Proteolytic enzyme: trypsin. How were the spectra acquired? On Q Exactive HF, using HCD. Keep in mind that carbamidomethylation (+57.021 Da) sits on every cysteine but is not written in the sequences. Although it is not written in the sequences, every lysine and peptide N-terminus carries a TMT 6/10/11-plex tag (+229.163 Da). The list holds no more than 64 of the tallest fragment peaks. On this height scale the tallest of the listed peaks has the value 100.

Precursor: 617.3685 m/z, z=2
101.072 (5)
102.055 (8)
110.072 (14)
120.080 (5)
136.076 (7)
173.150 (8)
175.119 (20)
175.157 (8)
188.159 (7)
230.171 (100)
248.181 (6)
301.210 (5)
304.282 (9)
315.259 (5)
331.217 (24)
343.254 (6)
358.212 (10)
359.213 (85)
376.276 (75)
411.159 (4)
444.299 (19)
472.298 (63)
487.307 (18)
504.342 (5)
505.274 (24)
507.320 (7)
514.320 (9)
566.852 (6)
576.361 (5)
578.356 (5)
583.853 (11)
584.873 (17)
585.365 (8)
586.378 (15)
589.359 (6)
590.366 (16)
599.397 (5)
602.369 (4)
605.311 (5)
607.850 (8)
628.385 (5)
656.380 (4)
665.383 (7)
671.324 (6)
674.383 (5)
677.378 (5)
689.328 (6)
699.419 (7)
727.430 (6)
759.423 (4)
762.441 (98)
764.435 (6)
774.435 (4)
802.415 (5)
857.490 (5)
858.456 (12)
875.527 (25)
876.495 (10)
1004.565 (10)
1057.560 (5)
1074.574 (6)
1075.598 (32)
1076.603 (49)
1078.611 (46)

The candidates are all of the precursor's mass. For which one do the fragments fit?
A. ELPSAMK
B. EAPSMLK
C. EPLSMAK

ELPSAMK, candidate A. Match counts for b and y ions: 11 for A, 4 for B and 7 for C.

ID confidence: 99%
Ions assigned: 376.276 is y1+; 507.320 is y2+; 578.356 is y3+; 665.383 is y4+; 762.441 is y5+; 875.527 is y6+; 359.213 is b1+; 472.298 is b2+; 656.380 is b4+; 727.430 is b5+; 858.456 is b6+; 331.217 is a1+; 444.299 is a2+; 628.385 is a4+; 102.055 is imm E; 230.171 is tag ion